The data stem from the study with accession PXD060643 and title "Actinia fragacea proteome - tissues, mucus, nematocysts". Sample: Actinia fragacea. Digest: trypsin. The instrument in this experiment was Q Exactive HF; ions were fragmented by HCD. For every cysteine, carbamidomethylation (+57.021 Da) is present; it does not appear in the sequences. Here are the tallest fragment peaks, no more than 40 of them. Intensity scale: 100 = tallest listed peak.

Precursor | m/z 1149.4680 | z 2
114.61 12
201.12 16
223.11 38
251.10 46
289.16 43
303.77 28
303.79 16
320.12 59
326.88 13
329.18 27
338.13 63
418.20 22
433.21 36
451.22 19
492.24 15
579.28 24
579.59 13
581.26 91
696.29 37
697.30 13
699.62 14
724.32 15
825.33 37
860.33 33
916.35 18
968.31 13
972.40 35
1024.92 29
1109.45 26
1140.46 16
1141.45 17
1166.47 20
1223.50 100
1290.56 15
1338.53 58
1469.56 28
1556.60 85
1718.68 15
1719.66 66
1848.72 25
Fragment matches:
289.16	y3 +GGR
418.20	y4 +Q(+0.98)
581.26	y5 +Y
696.29	y6 +D
825.33	y7 +E
972.40	y8 +F
1109.45	y9 +H
1166.47	y10 +G
1223.50	y11 +G
1338.53	y12 +D
1140.46	p-H2O^2
Peptide: TYAVQYSM(+15.99)DGGHFEDYQ(+0.98)GGR - very strong, 99%
Modified residues: oxidation on M8 and deamidation on Q17; Calculated mass: 2296.9331 Da; Mass error: -5.1 ppm; Matched intensity: 37%; Bond coverage: 10 of 19; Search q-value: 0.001